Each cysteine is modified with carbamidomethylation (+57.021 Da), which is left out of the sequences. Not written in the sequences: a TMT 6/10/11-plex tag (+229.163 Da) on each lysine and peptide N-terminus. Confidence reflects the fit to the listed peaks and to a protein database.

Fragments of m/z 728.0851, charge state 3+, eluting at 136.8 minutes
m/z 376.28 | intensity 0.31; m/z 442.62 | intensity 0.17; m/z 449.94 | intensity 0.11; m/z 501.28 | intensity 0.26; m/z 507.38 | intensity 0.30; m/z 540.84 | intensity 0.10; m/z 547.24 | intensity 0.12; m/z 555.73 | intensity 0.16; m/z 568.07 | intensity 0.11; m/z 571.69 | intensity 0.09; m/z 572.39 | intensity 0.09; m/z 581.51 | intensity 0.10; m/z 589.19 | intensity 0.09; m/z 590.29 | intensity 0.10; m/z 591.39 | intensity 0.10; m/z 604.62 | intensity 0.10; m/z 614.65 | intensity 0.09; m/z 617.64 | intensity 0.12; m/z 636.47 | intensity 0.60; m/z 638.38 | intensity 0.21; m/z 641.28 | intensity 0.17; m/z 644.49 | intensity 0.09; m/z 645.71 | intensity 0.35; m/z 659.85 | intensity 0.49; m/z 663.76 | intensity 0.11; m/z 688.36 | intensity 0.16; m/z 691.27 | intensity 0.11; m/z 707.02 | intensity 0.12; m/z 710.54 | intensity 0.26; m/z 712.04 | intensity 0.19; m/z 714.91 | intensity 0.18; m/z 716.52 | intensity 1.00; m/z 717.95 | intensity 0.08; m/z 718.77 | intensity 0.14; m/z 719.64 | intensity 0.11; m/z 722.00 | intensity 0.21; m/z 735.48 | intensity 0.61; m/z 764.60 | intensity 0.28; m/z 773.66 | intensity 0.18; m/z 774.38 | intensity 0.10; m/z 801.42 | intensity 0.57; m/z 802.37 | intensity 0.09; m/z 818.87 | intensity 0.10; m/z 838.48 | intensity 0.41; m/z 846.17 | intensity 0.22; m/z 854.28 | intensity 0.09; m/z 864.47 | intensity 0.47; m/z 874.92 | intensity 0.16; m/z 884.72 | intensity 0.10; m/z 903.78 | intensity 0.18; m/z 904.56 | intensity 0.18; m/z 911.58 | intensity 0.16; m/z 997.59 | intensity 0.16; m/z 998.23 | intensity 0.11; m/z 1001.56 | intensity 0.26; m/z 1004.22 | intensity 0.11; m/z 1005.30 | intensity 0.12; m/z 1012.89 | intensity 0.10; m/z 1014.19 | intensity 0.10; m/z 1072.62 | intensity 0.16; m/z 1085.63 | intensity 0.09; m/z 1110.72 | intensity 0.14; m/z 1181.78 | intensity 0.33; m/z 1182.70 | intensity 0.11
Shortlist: {"VEVMIPVLAHEVEMK": "confident"}
PTMs: only the fixed ones; Monoisotopic mass: 2181.2307 Da; Share of listed intensity explained: 42%; Backbone bonds with an ion: 10 of 14; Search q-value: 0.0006; Protein: Pyruvate, phosphate dikinase (PPDK, A0SNX6); Position in protein: 697-711; Residues the ladder does not order: V1-M4, P6-V7
Fragment assignments: 376.28 [y1], 501.28 [y6++], 507.38 [y2], 636.47 [y3], 659.85 [b10++], 688.36 [b4], 735.48 [y4], 801.42 [b5], 802.37 [b5 isotope], 838.48 [b13++], 864.47 [y5], 997.59 [b7], 1001.56 [y6], 1072.62 [y7], 1110.72 [b8], 1181.78 [b9], 1182.70 [b9 isotope]

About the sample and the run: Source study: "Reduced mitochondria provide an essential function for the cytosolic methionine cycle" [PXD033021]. Material from Paratrimastix pyriformis was analysed. Sample details: material: cells; tmt channels: differential centrifugation subcellular fractions (LOPIT). Proteolytic enzyme: trypsin. Fragmentation: CID; instrument: Orbitrap Fusion. Expect fragment mass errors of up to 0.5 m/z.